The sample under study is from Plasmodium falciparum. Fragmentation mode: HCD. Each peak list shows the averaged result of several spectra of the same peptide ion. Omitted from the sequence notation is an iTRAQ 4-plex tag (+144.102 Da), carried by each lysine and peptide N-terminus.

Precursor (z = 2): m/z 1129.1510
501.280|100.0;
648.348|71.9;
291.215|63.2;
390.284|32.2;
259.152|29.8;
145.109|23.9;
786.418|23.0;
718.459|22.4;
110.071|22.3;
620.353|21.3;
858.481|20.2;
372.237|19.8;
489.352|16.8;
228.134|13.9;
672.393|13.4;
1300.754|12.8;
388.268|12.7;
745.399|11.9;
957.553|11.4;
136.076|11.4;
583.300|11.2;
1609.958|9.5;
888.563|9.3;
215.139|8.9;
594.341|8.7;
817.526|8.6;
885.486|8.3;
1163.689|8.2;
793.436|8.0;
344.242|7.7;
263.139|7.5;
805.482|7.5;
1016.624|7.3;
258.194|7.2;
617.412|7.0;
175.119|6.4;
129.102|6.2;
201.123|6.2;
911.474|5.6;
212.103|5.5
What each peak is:
291.215,y1 +K
390.284,y2 +V
489.352,y3 +V
617.412,y4 +Q
718.459,y5 +T
817.526,y6 +V
888.563,y7 +A
1016.624,y8 +Q
1163.689,y9 +F
1300.754,y10 +H
1609.958,y13 +PLV
805.482,y13^2+
259.152,b1 +N
372.237,b2 +I
501.280,b3 +E
648.348,b4 +F
745.399,b5 +P
858.481,b6 +L
957.553,b7 +V
344.242,a2
620.353,a4
201.123,int(VT)
228.134,int(QV)
594.341,int(PLVHF)
110.071,Imm-H
145.109,intact tag
Call: NIEFPLVHFQAVTQVVK
Posterior probability: 0.99
Modified residues: only the fixed ones
Chemical formula: C101[13C]6H169N25[15N]2O26
Bonds covered: 16 of 16
Residues the ladder does not order: none